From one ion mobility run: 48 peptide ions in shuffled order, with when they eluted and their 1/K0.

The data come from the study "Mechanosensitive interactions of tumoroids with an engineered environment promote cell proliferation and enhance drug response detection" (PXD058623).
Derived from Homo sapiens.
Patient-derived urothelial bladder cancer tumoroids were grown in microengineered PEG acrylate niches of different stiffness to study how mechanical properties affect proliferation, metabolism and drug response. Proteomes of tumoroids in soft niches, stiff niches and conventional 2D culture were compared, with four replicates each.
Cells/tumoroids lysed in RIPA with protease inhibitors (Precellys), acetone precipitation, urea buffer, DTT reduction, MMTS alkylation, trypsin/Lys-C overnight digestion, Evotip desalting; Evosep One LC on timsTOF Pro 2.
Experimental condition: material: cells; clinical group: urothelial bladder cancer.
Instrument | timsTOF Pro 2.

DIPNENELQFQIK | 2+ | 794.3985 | 32.0 min | 1.027
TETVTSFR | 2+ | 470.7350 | 14.4 min | 0.786
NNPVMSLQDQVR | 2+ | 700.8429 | 24.7 min | 0.938
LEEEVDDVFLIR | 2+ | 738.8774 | 36.9 min | 1.029
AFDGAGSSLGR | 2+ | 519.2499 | 14.9 min | 0.819
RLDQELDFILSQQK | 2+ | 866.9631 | 35.9 min | 1.077
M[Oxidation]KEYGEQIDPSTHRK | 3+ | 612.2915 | 7.7 min | 0.846
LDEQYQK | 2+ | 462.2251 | 7.7 min | 0.767
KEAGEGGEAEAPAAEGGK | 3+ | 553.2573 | 6.4 min | 0.778
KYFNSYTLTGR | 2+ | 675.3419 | 19.6 min | 0.948
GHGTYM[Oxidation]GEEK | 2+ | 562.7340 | 4.8 min | 0.826
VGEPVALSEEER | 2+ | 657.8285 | 18.1 min | 0.915
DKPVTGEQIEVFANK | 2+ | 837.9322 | 23.5 min | 1.046
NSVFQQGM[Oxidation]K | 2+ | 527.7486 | 10.7 min | 0.816
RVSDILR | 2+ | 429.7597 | 13.0 min | 0.785
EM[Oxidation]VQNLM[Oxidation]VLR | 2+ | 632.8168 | 22.8 min | 0.896
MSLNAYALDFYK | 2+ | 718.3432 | 36.8 min | 1.001
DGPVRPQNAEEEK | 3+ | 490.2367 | 7.4 min | 0.759
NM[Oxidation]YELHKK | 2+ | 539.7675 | 5.7 min | 0.817
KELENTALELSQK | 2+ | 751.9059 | 18.0 min | 0.967
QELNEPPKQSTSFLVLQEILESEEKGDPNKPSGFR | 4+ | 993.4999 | 37.6 min | 1.093
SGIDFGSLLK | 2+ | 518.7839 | 36.5 min | 0.824
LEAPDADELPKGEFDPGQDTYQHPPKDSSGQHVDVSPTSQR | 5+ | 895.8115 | 23.2 min | 1.003
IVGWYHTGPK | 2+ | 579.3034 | 17.2 min | 0.885
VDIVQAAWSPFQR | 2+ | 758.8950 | 37.3 min | 0.990
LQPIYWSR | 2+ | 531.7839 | 27.7 min | 0.843
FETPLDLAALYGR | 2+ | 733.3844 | 41.2 min | 0.967
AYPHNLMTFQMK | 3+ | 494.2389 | 27.2 min | 0.766
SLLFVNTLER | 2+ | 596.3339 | 35.0 min | 0.884
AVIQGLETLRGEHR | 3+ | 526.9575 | 20.4 min | 0.784
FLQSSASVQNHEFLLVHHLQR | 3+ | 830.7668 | 25.5 min | 1.044
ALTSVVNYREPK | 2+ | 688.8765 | 17.3 min | 1.007
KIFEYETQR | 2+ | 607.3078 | 14.2 min | 0.893
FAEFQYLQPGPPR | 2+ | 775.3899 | 32.3 min | 0.999
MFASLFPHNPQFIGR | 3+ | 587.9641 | 34.9 min | 0.761
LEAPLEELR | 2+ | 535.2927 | 29.2 min | 0.855
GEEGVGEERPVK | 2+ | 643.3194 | 7.6 min | 0.906
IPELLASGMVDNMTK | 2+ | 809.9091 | 35.6 min | 1.045
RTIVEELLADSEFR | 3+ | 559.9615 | 40.8 min | 0.846
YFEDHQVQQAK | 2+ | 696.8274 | 9.7 min | 0.956
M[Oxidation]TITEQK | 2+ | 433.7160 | 6.1 min | 0.757
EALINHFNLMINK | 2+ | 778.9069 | 32.7 min | 1.032
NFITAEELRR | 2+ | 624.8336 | 21.1 min | 0.919
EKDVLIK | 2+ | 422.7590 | 9.8 min | 0.763
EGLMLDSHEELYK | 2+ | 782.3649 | 25.4 min | 1.013
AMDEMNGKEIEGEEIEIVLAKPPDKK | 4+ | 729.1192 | 30.5 min | 0.919
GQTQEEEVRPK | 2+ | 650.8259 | 6.2 min | 0.921
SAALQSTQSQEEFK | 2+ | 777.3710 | 14.4 min | 0.979